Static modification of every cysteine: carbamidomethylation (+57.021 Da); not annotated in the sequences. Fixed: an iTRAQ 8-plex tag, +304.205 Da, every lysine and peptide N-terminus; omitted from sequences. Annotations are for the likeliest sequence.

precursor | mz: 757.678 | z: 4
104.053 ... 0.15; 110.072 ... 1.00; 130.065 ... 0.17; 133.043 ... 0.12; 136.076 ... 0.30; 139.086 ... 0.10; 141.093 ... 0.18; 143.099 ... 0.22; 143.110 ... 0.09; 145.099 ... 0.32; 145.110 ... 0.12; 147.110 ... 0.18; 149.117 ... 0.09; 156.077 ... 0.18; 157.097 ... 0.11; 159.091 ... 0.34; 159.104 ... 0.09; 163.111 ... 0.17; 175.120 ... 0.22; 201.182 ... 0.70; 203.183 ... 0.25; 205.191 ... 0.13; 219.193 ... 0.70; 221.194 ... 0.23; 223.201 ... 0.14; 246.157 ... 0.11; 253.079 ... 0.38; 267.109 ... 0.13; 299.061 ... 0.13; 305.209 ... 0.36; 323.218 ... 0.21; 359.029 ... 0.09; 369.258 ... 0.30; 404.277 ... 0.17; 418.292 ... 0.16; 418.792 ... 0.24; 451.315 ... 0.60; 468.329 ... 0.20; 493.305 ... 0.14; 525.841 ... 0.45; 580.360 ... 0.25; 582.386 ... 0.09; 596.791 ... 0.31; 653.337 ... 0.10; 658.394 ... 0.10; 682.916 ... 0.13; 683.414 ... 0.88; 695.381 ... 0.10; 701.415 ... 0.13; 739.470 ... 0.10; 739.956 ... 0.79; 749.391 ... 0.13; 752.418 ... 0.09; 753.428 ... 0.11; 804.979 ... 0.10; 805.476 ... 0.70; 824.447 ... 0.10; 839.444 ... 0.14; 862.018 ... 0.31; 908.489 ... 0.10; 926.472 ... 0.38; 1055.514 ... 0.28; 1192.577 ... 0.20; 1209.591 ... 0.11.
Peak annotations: 110.072 [imm H], 683.414 [b7(2+)], 739.956 [b8(2+)], 805.476 [b9(2+)], 451.315 [y1], 525.841 [b4(2+)], 926.472 [y6], 862.018 [b10(2+)], 596.791 [y8(2+)], 369.258 [b1(2+)], 1055.514 [y7], 580.360 [y2], 418.792 [b2(2+)], 468.329 [b3(2+)], 1192.577 [y8], 104.053 [imm M], 267.109 [int HE], 701.415 [b13(3+)], 658.394 [b12(3+)], 695.381 [y3], 653.337 [y9(2+)], 582.386 [b5(2+)]
First choice: KVVDISDIMIIHEGSSDEK
Probability correct: 99%
Mods: only the fixed ones
Elemental formula: C111[13C]21H223N32[15N]3O42S
Calculated monoisotopic mass: 3026.6726 Da
Intensity explained: 49%
Bonds covered: 15 of 18
From protein: Putative speckle targeted PIP5K1A-regulated poly(A) polymerase-like (C7M84_011655, A0A423T0U2)
Observed mass: 3026.683 Da
Residues the ladder does not order: S6-D7, G14-S16

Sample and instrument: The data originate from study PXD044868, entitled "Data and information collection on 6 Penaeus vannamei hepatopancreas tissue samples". The sample under study is from Penaeus vannamei. Sample details: material: hepatopancreas; treatment: white spot syndrome virus infection; time: 12 h post infection. Protease used: trypsin. Run on Q Exactive HF.